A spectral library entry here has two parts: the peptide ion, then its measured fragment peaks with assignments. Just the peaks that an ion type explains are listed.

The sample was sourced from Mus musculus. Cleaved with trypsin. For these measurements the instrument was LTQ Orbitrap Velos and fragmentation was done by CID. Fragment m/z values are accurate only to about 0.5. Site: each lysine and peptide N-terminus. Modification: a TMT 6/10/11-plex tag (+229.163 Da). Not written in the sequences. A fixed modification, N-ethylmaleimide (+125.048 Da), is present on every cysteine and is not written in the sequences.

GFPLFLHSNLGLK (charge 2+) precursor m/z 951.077
m/z 376.30 | I 33 | id y1
m/z 434.36 | I 42 | id b2
m/z 546.48 | I 28 | id y3
m/z 644.39 | I 26 | id b4
m/z 734.72 | I 37 | id y11^2
m/z 773.57 | I 47 | id y5
m/z 791.56 | I 42 | id b5
m/z 792.42 | I 23 | id b5 isotope
m/z 860.54 | I 60 | id y6
m/z 861.59 | I 30 | id y6 isotope
m/z 904.56 | I 64 | id b6
m/z 905.37 | I 31 | id b6 isotope
m/z 942.25 | I 58 | id precursor-18^2
m/z 997.53 | I 100 | id y7
m/z 1041.65 | I 39 | id b7
m/z 1110.63 | I 61 | id y8
m/z 1257.63 | I 29 | id y9
m/z 1355.60 | I 34 | id b10
m/z 1467.79 | I 89 | id y11
m/z 1468.87 | I 19 | id y11 isotope
m/z 1525.79 | I 24 | id b12
Confidence in the match: 99%

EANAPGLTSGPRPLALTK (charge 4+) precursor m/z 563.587
m/z 376.27 | I 32 | id y1
m/z 377.17 | I 7 | id y1 isotope
m/z 441.91 | I 45 | id b7^2
m/z 477.31 | I 38 | id y2
m/z 478.31 | I 12 | id y2 isotope
m/z 540.54 | I 100 | id y14-18^3
m/z 544.34 | I 10 | id b3
m/z 546.56 | I 65 | id y14^3
m/z 590.53 | I 9 | id y3
m/z 591.59 | I 76 | id y9^2
m/z 615.32 | I 59 | id b4
m/z 616.28 | I 20 | id b4 isotope
m/z 635.14 | I 72 | id y10^2
m/z 676.60 | I 46 | id y11-18^2
m/z 685.61 | I 58 | id y11^2
m/z 769.41 | I 26 | id b6
m/z 831.41 | I 33 | id b15^2
m/z 871.50 | I 13 | id y6
m/z 872.53 | I 6 | id y6 isotope
m/z 882.42 | I 13 | id b7
m/z 888.22 | I 30 | id b16^2
Confidence in the match: 99%

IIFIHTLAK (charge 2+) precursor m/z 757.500
m/z 343.23 | I 22 | id b1
m/z 376.27 | I 31 | id y1
m/z 447.37 | I 35 | id y2
m/z 456.34 | I 100 | id b2
m/z 560.30 | I 24 | id y3
m/z 603.37 | I 56 | id b3
m/z 661.42 | I 45 | id y4
m/z 716.46 | I 53 | id b4
m/z 748.50 | I 71 | id precursor-18^2
m/z 798.47 | I 82 | id y5
m/z 853.46 | I 21 | id b5
m/z 911.57 | I 34 | id y6
m/z 954.59 | I 16 | id b6
m/z 1049.56 | I 17 | id b7-18
m/z 1058.51 | I 67 | id y7
m/z 1059.57 | I 49 | id y7 isotope
m/z 1138.70 | I 23 | id b8
m/z 1171.70 | I 42 | id y8
Confidence in the match: 99%

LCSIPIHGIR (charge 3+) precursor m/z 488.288
m/z 241.62 | I 29 | id y4^2
m/z 345.25 | I 26 | id y3
m/z 346.74 | I 100 | id y6^2
m/z 482.28 | I 45 | id y4
m/z 483.23 | I 4 | id y4 isotope
m/z 559.86 | I 12 | id b7^2
m/z 571.35 | I 6 | id b2
m/z 588.40 | I 3 | id b8^2
m/z 595.43 | I 13 | id y5
m/z 640.29 | I 13 | id b3-18
m/z 658.34 | I 51 | id b3
m/z 659.34 | I 7 | id b3 isotope
m/z 692.41 | I 91 | id y6
m/z 693.39 | I 13 | id y6 isotope
m/z 753.40 | I 5 | id b4-18
m/z 771.45 | I 85 | id b4
m/z 772.37 | I 11 | id b4 isotope
m/z 981.53 | I 13 | id b6
Confidence in the match: 99%